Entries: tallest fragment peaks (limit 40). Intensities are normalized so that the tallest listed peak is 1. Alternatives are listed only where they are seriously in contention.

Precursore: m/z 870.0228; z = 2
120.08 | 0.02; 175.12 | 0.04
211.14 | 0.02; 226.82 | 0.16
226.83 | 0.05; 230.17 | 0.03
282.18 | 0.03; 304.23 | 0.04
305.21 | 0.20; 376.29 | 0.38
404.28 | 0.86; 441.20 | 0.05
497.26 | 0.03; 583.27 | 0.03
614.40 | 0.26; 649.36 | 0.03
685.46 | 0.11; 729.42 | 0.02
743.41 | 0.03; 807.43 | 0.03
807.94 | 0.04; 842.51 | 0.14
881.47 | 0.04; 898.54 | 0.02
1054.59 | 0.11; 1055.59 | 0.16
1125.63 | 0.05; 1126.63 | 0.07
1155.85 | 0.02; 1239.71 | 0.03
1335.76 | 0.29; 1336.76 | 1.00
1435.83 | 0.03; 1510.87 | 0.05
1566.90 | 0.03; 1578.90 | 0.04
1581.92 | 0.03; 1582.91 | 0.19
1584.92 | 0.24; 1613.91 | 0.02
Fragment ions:
y1: 175.12
y6: 614.40
y7: 729.42
y8: 842.51
y10: 1054.59
y13: 1335.76
b1: 404.28
b4: 685.46
a1: 376.29
internal PL: 211.14
internal PLA: 282.18
internal PDID: 441.20
internal PDIDAA: 583.27
tag ion: 305.21
Sequence: (tmtpro)-VPLAPDIDAAIIAR (probable, 90%)
Calculated mass: 1738.0314 Da; Intensity explained: 50%; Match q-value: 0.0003; Stretches of unproven order: P2-A4, P5-D6, A9-A13

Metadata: For digestion, trypsin was used. Mass spectrometer: Orbitrap Fusion Lumos.